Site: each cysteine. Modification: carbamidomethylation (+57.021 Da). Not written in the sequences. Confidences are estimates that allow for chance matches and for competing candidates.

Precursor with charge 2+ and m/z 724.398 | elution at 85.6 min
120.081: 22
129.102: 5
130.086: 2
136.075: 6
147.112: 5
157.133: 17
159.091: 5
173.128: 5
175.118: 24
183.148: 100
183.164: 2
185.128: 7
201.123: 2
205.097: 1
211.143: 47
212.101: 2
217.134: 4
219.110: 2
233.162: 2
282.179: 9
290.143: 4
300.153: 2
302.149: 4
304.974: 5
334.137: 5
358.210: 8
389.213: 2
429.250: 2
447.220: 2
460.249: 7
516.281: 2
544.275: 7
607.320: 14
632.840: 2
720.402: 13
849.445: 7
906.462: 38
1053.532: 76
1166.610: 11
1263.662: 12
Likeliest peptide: ALPIFGEIFAVDR, 0.99
Modified residues: none
Calculated mass: 1446.7871 Da
Protein match: Ubiquitin carboxyl-terminal hydrolase 26 (Usp26, Q99MX1)
Position in protein: 358-370
Residues whose order the peaks leave open: A1-L2
What each peak is: 120.081 imm. F, 157.133 a2, 175.118 y1, 183.148 internal-LP-CO, 185.128 b2, 205.097 internal-FG, 211.143 internal-LP, 219.110 internal-FA, 282.179 b3, 290.143 y2, 300.153 internal-GEI, 334.137 internal-FGE, 358.210 internal-PIF, 389.213 y3, 447.220 internal-IFGE, 460.249 y4, 544.275 internal-PIFGE, 607.320 y5, 720.402 y6, 849.445 y7, 906.462 y8, 1053.532 y9, 1166.610 y10, 1263.662 y11

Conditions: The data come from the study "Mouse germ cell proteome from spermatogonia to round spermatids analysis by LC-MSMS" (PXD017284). Species of origin: Mus musculus. Digestion of the proteins employed trypsin. Peptides were fragmented with HCD and the spectra were recorded on Q Exactive HF.